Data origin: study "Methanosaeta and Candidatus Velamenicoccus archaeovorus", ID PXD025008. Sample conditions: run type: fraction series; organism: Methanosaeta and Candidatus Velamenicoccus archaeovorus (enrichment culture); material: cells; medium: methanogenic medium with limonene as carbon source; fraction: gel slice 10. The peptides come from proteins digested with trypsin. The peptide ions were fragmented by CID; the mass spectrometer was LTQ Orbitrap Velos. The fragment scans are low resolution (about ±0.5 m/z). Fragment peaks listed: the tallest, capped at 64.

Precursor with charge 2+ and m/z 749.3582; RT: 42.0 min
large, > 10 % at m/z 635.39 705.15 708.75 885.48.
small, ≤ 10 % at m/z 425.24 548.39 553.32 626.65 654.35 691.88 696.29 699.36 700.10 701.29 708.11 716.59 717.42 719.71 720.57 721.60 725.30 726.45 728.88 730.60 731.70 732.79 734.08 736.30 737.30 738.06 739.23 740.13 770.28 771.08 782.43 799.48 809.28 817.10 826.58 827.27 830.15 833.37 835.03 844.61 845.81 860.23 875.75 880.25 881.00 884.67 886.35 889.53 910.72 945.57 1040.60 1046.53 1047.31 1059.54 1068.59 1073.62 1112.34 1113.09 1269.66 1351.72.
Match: DLPLNYQTQM[Oxidation]MK 55%; DLPLNYQTQMM[Oxidation]K 40%
Peak annotations (first sequence): y3 425.24; y10-H2O^2 626.65; y10^2 635.39; y5 654.35; y11^2 691.88; b6-NH3 699.36; y6 782.43; b7 844.61; b8 or y7 945.57; y8 1059.54; b9 1073.62; y10 1269.66; b11 1351.72